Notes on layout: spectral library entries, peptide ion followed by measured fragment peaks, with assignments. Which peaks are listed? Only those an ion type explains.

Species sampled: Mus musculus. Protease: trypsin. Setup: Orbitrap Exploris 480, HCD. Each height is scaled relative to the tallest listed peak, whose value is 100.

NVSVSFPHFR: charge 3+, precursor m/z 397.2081
110.0713 68 imm H
112.0871 8 imm R-NH3
120.0807 100 imm F
158.0927 7 y1-NH3
175.1190 47 y1
186.1232 65 a2
214.1182 11 b2
230.1258 8 y3^2
256.1298 12 int SVS-H2O
274.1404 6 int SVS
278.6531 42 y4^2
322.1879 19 y2
459.2435 22 y3
539.2759 12 y4-NH3
556.2981 82 y4
703.3634 10 y5
790.3981 60 y6
Est. probability: 99%